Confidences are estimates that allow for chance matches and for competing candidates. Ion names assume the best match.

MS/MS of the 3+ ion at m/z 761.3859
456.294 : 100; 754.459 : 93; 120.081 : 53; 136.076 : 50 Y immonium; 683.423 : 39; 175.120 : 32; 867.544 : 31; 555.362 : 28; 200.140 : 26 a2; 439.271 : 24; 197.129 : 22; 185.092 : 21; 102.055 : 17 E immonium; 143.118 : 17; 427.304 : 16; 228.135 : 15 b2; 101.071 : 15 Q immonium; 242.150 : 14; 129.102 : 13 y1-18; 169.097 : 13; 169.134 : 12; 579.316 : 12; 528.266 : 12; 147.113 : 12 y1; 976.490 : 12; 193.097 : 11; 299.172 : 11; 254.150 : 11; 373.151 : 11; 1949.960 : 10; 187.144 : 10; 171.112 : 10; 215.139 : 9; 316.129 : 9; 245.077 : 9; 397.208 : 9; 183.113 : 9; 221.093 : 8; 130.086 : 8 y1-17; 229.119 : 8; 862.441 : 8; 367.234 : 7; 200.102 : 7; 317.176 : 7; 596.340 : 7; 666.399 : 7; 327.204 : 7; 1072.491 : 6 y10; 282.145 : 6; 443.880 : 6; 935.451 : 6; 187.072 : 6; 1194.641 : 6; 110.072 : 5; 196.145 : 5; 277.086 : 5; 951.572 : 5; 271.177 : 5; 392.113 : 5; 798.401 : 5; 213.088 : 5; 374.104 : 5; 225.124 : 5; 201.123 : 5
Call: NINVLVLDTEVYSNTGGQMSK - 60%
Precursor neutral mass: 2281.136 Da
Further peaks fit a co-eluting peptide: QLGLTTPTTLDEM(ox)IAQVPAIR, charge 3, m/z 762.08; its peaks: y1 175.120, b2 242.150, b3 299.172, y4 456.294, y5 555.362, y6 683.423, y7 754.459, y8 867.544

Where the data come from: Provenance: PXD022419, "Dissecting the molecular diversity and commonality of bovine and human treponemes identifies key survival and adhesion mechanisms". The peptides come from proteins digested with trypsin. Data were collected on Q Exactive.